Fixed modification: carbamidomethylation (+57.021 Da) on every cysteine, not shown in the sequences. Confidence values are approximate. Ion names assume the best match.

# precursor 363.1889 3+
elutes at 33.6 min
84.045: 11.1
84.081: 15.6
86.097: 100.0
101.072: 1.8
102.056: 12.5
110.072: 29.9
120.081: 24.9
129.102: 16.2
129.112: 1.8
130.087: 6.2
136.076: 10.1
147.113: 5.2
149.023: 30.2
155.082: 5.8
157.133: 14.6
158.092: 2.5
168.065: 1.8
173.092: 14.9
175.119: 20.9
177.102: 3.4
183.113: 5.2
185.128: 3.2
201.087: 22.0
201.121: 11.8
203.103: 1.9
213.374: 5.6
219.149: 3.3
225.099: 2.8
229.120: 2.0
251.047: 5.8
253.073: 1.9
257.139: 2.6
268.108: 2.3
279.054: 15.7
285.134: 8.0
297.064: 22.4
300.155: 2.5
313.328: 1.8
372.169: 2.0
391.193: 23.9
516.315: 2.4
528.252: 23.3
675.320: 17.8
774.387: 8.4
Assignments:
- 175.119: y(1)+
- 391.193: y(3)+
- 528.252: y(4)+
- 675.320: y(5)+
- 774.387: y(6)+
- 185.128: b(2)+
- 158.092: y(1)-NH3+
- 157.133: a(2)+
- 173.092: int. AE-CO
- 201.087: int. AE
- 201.121: int. EV-CO
- 225.099: int. HS
- 229.120: int. EV
- 257.139: int. FH-CO
- 285.134: int. FH
- 300.155: int. AEV
- 372.169: int. FHS
- 84.045: immonium E-H2O
- 86.097: immonium L/I
- 102.056: immonium E
- 110.072: immonium H
- 120.081: immonium F
- 129.112: immonium R
Candidate: LAEVFHSER
Reliability: 99%
Theoretical neutral mass: 1086.5458 Da
Share of listed intensity explained: 69%
Cleavages seen: 6 of 8
Precursor neutral mass: 1086.545 Da
Residues whose order the peaks leave open: L1-A2, S7-E8

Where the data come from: The sample derives from Microbacterium sp. LEw-1055. Digestion protease: trypsin. Spectrometer: Q Exactive HF.